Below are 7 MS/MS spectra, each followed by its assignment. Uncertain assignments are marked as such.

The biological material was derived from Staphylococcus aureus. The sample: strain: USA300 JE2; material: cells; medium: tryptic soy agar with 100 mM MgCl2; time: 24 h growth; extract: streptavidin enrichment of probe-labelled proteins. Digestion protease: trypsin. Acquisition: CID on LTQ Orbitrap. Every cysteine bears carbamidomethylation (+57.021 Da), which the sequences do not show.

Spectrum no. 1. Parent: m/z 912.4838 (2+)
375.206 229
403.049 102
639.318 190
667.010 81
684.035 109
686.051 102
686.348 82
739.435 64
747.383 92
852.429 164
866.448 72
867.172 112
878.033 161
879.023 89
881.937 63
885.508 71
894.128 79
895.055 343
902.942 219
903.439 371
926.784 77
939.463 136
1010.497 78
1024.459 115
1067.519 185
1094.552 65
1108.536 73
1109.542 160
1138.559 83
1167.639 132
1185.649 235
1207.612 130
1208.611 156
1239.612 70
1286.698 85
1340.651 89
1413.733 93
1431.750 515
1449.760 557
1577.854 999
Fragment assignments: 375.21 -> y3 | 639.32 -> y5 | 852.43 -> y8 | 939.46 -> y9 | 1010.50 -> y10 | 1067.52 -> y11 | 1138.56 -> y12 | 1239.61 -> y13 | 1340.65 -> y14 | 885.51 -> b10 | 1185.65 -> b14 | 1286.70 -> b15 | 1449.76 -> b16 | 1577.85 -> b17 | 739.44 -> b8-H2O | 1167.64 -> b14-H2O | 1431.75 -> b16-H2O
Best match: LGTVITTAGASGGVTYKPM - confident

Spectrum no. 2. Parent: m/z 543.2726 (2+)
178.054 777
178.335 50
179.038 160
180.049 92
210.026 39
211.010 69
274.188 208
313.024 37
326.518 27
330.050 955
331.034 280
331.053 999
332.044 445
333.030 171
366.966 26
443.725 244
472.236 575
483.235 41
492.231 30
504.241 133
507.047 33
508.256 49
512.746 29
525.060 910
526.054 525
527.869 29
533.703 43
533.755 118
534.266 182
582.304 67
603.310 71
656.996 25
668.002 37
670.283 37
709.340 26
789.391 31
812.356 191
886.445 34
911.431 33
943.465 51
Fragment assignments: 274.19 -> y2 | 504.24 -> y4 | 603.31 -> y5 | 789.39 -> y6 | 886.45 -> y7 | 443.73 -> y7²⁺ | 943.47 -> y8 | 472.24 -> y8²⁺ | 483.24 -> b5 | 582.30 -> b6 | 812.36 -> b8 | 911.43 -> b9 | 534.27 -> parent-H2O²⁺
Best match: AAGPWVDDVR - confident

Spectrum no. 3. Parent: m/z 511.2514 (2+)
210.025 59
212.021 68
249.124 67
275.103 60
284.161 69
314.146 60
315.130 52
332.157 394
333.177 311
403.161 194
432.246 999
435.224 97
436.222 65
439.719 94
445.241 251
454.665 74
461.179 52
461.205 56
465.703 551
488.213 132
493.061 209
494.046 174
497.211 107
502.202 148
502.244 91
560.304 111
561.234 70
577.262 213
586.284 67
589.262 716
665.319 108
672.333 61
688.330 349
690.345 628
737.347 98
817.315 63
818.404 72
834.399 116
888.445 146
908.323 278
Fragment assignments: 332.16 -> y3 | 445.24 -> y4 | 577.26 -> b6 | 690.35 -> b7 | 818.40 -> b8 | 314.15 -> y3-H2O | 315.13 -> y3-NH3 | 488.21 -> b5-H2O | 672.33 -> b7-H2O | 502.24 -> parent-H2O²⁺
Best match: GVDSFAIQAN - likely

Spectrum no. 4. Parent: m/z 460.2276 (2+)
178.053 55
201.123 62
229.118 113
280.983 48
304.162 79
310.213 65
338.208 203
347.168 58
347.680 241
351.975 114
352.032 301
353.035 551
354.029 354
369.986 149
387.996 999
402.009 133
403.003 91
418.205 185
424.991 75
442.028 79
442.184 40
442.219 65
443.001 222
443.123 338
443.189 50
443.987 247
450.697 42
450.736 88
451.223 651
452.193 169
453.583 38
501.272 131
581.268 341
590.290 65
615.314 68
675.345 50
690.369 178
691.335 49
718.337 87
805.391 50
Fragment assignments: 347.17 -> y3 | 590.29 -> y6 | 691.34 -> y7 | 229.12 -> b2 | 201.12 -> a2 | 451.22 -> parent-H2O²⁺
Best match: LDTSGVDGR - possible

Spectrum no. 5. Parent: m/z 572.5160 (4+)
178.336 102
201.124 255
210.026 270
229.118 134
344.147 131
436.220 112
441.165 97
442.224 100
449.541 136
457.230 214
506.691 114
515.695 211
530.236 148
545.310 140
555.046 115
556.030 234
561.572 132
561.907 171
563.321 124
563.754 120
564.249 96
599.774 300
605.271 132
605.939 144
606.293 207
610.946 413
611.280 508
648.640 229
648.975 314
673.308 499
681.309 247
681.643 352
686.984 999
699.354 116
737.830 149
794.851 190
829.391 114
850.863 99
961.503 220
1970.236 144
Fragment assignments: 599.77 -> y9²⁺ | 673.31 -> y10²⁺ | 737.83 -> y11²⁺ | 794.85 -> y12²⁺ | 530.24 -> y12³⁺ | 610.95 -> y14³⁺ | 648.64 -> y15³⁺ | 686.98 -> y16³⁺ | 229.12 -> b2 | 344.15 -> b3 | 457.23 -> b4 | 699.35 -> b6 | 850.86 -> y13-NH3²⁺ | 201.12 -> a2 | 611.28 -> y14³⁺ isotope | 648.98 -> y15³⁺ isotope
Best match: DLDLLENEFNEHPEWHLH - probable

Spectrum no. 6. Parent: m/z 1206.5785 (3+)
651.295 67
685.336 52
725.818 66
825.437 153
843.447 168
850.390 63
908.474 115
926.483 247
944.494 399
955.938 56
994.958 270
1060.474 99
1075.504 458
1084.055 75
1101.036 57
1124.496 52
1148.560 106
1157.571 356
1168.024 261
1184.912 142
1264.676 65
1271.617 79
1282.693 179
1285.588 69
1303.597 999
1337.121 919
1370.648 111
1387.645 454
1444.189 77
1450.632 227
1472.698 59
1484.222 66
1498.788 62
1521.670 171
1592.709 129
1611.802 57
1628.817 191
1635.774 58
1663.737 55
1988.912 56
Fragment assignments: 651.30 -> y6 | 850.39 -> y8 | 1075.50 -> y10 | 1303.60 -> y12 | 1450.63 -> y13 | 725.82 -> y13²⁺ | 1521.67 -> y14 | 1592.71 -> y15 | 1663.74 -> y16 | 1988.91 -> y19 | 994.96 -> y19²⁺ | 1060.47 -> y20²⁺ | 1168.02 -> y22²⁺ | 1337.12 -> y25²⁺ | 1387.65 -> y26²⁺ | 1444.19 -> y27²⁺ | 843.45 -> b7 | 944.49 -> b8 | 1282.69 -> b11 | 1628.82 -> b14 | 1084.06 -> b20²⁺ | 1157.57 -> b21²⁺ | 1271.62 -> b23²⁺ | 1285.59 -> y12-H2O | 825.44 -> b7-H2O | 926.48 -> b8-H2O | 1264.68 -> b11-H2O | 1611.80 -> b14-NH3 | 1148.56 -> b21-H2O²⁺ | 1184.91 -> parent-CH4SO³⁺ | 685.34 -> internal PQISQM
Best match: EKETEIITPQISQMPVEAAAM[Oxidation]PMPQAQSTDSNK picked at isotope +1 - probable

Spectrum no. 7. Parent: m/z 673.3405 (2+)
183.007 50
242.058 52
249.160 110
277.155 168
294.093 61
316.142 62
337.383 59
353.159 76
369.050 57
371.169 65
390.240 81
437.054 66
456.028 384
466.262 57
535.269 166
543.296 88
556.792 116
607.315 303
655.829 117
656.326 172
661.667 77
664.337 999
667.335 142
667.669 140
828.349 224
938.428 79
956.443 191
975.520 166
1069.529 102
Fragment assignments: 371.17 -> y3 | 828.35 -> y7 | 956.44 -> y8 | 1069.53 -> y9 | 535.27 -> y9²⁺ | 277.16 -> b2 | 390.24 -> b3 | 975.52 -> b8 | 556.79 -> b9²⁺ | 607.32 -> b10²⁺ | 353.16 -> y3-H2O | 938.43 -> y8-H2O | 249.16 -> a2 | 664.34 -> parent-H2O²⁺
Best match: IYIKDENVHTN - confident